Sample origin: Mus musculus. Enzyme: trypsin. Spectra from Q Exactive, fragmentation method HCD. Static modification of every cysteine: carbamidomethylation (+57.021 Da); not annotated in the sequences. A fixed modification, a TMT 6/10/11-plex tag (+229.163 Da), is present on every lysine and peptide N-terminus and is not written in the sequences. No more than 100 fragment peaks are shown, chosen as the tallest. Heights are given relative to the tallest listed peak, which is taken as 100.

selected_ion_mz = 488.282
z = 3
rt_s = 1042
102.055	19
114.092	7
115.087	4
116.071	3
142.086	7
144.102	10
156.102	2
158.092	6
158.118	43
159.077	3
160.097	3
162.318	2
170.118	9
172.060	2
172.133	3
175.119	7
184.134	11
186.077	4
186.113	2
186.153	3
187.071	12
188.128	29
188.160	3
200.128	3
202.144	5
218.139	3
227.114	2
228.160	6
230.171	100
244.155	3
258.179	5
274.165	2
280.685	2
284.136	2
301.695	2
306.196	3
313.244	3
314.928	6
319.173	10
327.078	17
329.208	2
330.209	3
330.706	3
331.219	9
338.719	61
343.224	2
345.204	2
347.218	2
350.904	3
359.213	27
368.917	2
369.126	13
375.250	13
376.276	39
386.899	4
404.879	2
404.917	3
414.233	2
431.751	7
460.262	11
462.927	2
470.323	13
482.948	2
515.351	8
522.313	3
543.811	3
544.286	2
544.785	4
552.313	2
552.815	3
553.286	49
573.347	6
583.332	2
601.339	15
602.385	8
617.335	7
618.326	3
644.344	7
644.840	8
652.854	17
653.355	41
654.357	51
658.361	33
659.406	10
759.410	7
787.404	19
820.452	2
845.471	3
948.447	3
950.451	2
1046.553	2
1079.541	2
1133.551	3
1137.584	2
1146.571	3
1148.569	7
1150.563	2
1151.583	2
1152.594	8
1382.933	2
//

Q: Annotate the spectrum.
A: 102.06: imm. E; 230.17: intact tag; 258.18: y2-NH3^2; 301.70: y3-NH3^2; 330.21: y4-NH3^2; 331.22: a1; 338.72: y4^2; 359.21: b1; 376.28: y1; 431.75: y6^2; 460.26: a2; 515.35: y2-NH3; 543.81: y8-H2O^2; 544.29: b8^2; 552.82: y8^2; 573.35: a3; 583.33: b3-H2O; 601.34: b3; 602.39: y3-NH3; 658.36: b4; 659.41: y4-NH3; 759.41: a5; 787.40: b5; 845.47: y6-NH3

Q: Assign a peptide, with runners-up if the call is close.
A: EELGEGSRK
Estimated confidence: 95%

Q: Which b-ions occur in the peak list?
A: b1, b3, b4, b5 and b8.